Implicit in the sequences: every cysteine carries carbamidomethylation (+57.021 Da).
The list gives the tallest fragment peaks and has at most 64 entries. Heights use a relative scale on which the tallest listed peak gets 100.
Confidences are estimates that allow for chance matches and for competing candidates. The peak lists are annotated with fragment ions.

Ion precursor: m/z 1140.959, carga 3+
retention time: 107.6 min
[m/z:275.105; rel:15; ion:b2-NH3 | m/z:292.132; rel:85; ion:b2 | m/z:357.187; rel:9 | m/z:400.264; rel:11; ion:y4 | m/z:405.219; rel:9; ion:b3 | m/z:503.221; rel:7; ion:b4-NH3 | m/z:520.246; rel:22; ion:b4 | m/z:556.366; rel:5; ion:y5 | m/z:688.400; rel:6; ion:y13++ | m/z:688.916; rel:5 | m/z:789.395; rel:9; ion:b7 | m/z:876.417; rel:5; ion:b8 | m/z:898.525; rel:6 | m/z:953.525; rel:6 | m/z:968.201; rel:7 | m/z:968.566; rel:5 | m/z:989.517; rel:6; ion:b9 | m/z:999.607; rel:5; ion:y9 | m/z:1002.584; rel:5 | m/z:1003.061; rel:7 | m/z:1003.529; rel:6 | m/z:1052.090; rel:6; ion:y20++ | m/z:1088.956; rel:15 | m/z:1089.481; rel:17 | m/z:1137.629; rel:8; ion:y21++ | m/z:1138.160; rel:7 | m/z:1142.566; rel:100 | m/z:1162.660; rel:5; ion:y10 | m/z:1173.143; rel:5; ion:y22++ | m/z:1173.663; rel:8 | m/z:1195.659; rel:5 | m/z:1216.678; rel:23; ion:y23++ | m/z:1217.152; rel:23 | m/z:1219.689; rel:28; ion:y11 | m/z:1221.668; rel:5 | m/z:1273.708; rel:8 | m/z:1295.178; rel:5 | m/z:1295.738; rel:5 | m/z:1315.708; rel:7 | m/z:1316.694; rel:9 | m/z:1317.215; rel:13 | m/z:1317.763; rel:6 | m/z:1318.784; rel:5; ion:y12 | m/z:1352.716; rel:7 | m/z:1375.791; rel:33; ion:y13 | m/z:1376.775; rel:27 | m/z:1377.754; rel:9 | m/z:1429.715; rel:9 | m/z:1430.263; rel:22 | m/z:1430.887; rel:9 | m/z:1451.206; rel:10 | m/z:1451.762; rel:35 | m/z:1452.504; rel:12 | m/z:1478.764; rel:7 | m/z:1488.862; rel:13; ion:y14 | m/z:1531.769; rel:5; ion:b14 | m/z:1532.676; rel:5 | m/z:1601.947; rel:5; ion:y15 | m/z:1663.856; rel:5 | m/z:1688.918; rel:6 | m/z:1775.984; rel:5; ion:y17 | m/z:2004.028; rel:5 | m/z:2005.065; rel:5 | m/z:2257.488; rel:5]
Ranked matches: {"YQLDPTASISAK[Carbamyl]VNNSSLIGVGYTQTLRPGVK": "90%"}
Modifications: carbamylation on K12; Monoisotopic mass: 3419.8049 Da; Matched intensity: 41%; From protein: Non-selective voltage-gated ion channel VDAC2 (VDAC2, P45880); Protein's organism: Homo sapiens

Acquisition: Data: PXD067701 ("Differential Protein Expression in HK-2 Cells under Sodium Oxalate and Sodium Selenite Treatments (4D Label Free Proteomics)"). organism=Homo sapiens. Conditions of this sample: strain: HK-2; material: cells. Protein digestion was performed with trypsin. The instrument was Q Exactive, and the fragmentation method was HCD.